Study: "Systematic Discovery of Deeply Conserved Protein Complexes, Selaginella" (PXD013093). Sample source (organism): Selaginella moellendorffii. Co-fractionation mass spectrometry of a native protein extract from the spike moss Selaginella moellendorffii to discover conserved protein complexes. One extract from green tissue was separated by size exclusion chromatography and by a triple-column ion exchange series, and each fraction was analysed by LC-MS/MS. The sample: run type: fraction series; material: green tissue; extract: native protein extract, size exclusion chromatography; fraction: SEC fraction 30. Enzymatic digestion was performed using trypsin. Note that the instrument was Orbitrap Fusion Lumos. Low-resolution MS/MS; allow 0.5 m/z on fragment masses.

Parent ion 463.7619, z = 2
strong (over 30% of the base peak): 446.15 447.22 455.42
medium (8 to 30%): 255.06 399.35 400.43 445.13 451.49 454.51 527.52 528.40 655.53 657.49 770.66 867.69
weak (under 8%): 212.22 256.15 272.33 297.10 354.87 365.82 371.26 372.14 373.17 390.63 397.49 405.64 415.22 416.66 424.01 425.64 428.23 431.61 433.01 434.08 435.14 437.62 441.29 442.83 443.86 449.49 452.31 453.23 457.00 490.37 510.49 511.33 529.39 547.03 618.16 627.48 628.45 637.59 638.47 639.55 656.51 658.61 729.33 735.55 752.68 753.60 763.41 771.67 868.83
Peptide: RIEQQPR, very high
Formula: C38H67N15O12 | Cleavages seen: 5 of 6 | Precursor neutral mass: 925.509 Da | Order taken from the database: P6-R7
Annotated peaks: 655.53 = b5+, 528.40 = y4+, 770.66 = y6+, 399.35 = b3+, 657.49 = y5+, 400.43 = y3+, 527.52 = b4+, 771.67 = y6+ M+1, 656.51 = b5+ M+1, 638.47 = b5-NH3+, 529.39 = y4+ M+1, 627.48 = a5+, 637.59 = b5-H2O+, 753.60 = y6-NH3+, 272.33 = y2+, 658.61 = y5+ M+1, 735.55 = b6-NH3+